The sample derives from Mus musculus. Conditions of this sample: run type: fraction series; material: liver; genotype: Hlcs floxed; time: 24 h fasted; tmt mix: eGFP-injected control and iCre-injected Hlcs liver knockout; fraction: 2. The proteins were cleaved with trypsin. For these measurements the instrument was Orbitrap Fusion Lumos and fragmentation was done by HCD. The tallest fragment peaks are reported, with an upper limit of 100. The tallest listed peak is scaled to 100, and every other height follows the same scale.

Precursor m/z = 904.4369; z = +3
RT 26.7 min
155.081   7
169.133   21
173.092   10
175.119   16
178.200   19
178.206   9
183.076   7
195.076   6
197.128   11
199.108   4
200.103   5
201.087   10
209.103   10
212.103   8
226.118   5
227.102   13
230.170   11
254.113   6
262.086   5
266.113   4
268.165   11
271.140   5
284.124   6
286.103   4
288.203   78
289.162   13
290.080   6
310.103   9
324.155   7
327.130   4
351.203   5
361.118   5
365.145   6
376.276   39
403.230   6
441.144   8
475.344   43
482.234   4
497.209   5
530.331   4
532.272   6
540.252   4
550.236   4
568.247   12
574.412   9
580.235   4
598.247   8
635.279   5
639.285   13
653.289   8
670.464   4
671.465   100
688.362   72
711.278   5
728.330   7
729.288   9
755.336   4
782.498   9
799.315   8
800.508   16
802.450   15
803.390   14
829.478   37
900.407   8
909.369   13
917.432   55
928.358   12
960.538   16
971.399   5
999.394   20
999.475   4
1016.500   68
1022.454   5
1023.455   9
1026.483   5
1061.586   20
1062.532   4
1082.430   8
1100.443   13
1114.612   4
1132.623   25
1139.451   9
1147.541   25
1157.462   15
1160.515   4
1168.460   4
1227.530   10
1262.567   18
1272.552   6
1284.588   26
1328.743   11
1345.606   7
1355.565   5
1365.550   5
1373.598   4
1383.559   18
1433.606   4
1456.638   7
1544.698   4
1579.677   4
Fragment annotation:
GAA internal: 200.103
b(2): 209.103
tag ion: 230.170
GPE-H2O internal: 266.113
PVA internal: 268.165
GPE internal: 284.124
PEP internal: 324.155
AC(cam)E internal: 361.118
y(1): 376.276
y(2): 475.344
b(6): 497.209
a(7): 540.252
b(7)-H2O: 550.236
b(7): 568.247
y(3): 574.412
b(8): 639.285
y(4): 671.465
y(5)-H2O: 782.498
b(9): 799.315
y(5): 800.508
b(10): 928.358
y(6): 960.538
a(11): 971.399
b(11): 999.394
y(7): 1061.586
b(12)-H2O: 1082.430
b(12): 1100.443
y(8)-H2O: 1114.612
y(8): 1132.623
b(13)-H2O: 1139.451
b(13): 1157.462
y(10): 1328.743
a(15): 1355.565
b(15)-H2O: 1365.550
b(15): 1383.559
b(17): 1579.677
Best candidate: AHSSGGAAC(cam)EATGPEPVATC(cam)EPVVK(tmt)
Certainty: very high, 99%
Modified residues: carbamidomethylation on C9, carbamidomethylation on C20 and a TMT 6/10/11-plex tag on K25; Backbone bonds with an ion: 18 of 24; Protein: 2',5'-phosphodiesterase 12 (Pde12, Q3TIU4); Residues: 99-123